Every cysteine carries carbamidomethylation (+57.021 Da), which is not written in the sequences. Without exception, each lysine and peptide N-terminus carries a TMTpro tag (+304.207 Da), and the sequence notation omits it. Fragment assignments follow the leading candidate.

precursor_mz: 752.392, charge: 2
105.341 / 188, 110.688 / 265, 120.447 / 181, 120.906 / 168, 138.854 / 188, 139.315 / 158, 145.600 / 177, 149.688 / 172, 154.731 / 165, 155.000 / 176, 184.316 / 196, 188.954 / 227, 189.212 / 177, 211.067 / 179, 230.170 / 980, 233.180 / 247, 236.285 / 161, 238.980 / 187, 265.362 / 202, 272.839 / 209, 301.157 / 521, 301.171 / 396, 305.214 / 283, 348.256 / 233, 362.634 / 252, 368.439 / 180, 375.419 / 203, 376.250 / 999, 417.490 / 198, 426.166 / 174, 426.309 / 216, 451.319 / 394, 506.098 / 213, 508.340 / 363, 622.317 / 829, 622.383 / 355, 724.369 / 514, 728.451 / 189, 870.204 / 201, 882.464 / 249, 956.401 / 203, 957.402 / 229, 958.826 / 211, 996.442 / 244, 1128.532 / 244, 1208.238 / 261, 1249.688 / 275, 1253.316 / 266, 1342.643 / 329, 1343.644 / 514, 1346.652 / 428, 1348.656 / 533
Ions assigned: 451.319 y1 | 508.340 y2 | 622.383 y3 | 882.464 y5 | 1128.532 y7 | 376.250 b1 | 622.317 b3 | 996.442 b6 | 348.256 a1 | 305.214 whole tag
Sequence: AMDEMNGK, 99%
Modified residues: only the fixed ones; Formula: C50[13C]14H108N12[15N]4O20S2; Intensity explained: 27%; Bond coverage: 5 of 7; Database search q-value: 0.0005; Species: Homo sapiens; Observed mass: 1502.769 Da

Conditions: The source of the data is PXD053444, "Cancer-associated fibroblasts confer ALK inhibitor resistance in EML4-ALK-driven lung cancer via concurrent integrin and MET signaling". Sample from Homo sapiens. Conditions of this sample: run type: fraction series; extract: whole proteome (no phospho-enrichment); tmt channels: vehicle (DMSO) or ALK inhibitor (AL1), monoculture or coculture with fibroblasts, 4 replicates each; fraction: 11. The proteins had been digested by trypsin. Precursors were fragmented using HCD; instrument: Q Exactive.